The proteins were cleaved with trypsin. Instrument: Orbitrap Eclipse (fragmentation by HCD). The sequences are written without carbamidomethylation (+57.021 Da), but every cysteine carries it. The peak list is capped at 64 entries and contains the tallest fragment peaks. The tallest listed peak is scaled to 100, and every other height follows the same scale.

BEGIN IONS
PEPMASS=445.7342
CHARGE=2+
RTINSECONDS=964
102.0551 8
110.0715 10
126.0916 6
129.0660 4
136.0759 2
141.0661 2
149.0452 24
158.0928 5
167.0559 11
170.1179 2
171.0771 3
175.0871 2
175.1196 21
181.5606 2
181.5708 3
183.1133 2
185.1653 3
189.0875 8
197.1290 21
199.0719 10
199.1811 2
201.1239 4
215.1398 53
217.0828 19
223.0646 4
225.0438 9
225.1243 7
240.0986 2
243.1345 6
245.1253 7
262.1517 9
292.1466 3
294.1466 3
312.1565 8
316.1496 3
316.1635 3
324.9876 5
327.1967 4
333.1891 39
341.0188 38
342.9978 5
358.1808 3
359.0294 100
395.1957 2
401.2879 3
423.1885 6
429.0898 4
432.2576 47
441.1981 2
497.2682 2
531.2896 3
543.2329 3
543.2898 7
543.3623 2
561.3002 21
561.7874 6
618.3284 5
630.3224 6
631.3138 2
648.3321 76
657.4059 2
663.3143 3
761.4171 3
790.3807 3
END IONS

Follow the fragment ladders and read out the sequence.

Neutral precursor mass: 889.454 Da, from m/z 445.7342 at charge 2+.

y ladder as read from the C-terminus, with water plus a proton (19.018) as the base:
y1 175.1196: +156.1018 = R
y2 262.1517: +87.0321 = S
y3 333.1891: +71.0374 = A
y4 432.2576: +99.0685 = V
y5 561.3002: +129.0426 = E
y6 648.3321: +87.0319 = S
y7 761.4171: +113.0850 = L/I
End of the y ladder to MH+: 129.04 = E

ELSEVASR, calculated mass 889.451 Da, is the peptide that was matched. Telling L from I takes more than these masses.

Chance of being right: 0.99
Assigned peaks:
102.06 a1
158.09 y1-NH3
175.12 y1
183.11 internal LS-H2O
189.09 internal SE-CO
199.07 internal SE-H2O
201.12 internal LS
215.14 a2
217.08 internal SE
225.12 b2-H2O
243.13 b2
245.13 y2-NH3
262.15 y2
312.16 b3-H2O
316.15 internal SEV
316.16 y3-NH3
333.19 y3
432.26 y4
441.20 b4-H2O
543.29 y5-H2O
561.30 y5
630.32 y6-H2O
648.33 y6
761.42 y7
Likely co-fragmented peptide: HGQGYHNAAILR, 3+, precursor 446.23. Ions: y3 401.29, b5 543.23, y5 543.36, y6 657.41